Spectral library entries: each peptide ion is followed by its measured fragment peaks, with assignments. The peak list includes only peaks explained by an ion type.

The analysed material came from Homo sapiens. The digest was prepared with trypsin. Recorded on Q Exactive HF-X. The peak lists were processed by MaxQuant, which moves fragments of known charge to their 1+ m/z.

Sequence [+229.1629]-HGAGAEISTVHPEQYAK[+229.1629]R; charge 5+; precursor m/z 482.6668
[
101.071 / 0.052 [Q immonium]
102.055 / 0.069 [E immonium]
110.072 / 0.448 [H immonium]
175.119 / 0.065 [y1]
184.119 / 0.264 [b1++]
212.629 / 0.145 [b2++]
230.171 / 0.374 [cleaved tag]
248.148 / 0.072 [b3++]
367.230 / 0.076 [b1]
424.252 / 0.123 [b2]
495.289 / 0.066 [b3]
552.311 / 0.388 [b4]
595.353 / 0.053 [a5]
623.348 / 0.133 [b5]
724.397 / 0.042 [a6]
752.391 / 0.277 [b6]
894.538 / 0.104 [y5]
934.496 / 0.041 [b8-H2O]
1023.581 / 0.081 [y6]
1120.634 / 1.000 [y7]
1239.681 / 0.056 [y8-H2O]
1257.693 / 0.265 [y8]
1356.763 / 0.049 [y9]
1544.842 / 0.164 [y11]
]
Probability correct: 99%

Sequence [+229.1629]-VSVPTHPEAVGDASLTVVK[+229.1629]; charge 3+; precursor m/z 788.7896
[
110.071 / 1.000 [H immonium]
171.113 / 0.046 [internal AV]
199.108 / 0.157 [internal PT]
227.103 / 0.382 [internal PE]
230.171 / 0.808 [cleaved tag]
235.119 / 0.060 [internal HP]
298.141 / 0.597 [internal PEA]
301.244 / 0.092 [a1]
329.240 / 0.183 [b1]
376.277 / 0.708 [y1]
397.209 / 0.089 [internal PEAV]
416.272 / 0.310 [b2]
475.345 / 0.501 [y2]
487.345 / 0.177 [a3]
497.330 / 0.108 [b3-H2O]
515.340 / 0.697 [b3]
569.258 / 0.093 [internal PEAVGD]
574.414 / 0.225 [y3]
612.393 / 0.055 [b4]
675.462 / 0.336 [y4]
685.447 / 0.076 [a5]
695.430 / 0.186 [b5-H2O]
713.442 / 0.521 [b5]
822.506 / 0.352 [a6]
832.489 / 0.186 [b6-H2O]
850.500 / 0.600 [b6]
875.579 / 0.149 [y6]
946.616 / 0.137 [y7]
1048.601 / 0.199 [a8]
1076.596 / 0.561 [b8]
1118.665 / 0.194 [y9]
1119.638 / 0.061 [a9]
1147.634 / 0.362 [b9]
1217.732 / 0.055 [y10]
1218.707 / 0.062 [a10]
1246.702 / 0.122 [b10]
1288.769 / 0.048 [y11]
1418.751 / 0.198 [b12]
1489.789 / 0.048 [b13]
1514.863 / 0.049 [y13]
1558.809 / 0.070 [b14-H2O]
]
Probability correct: 99%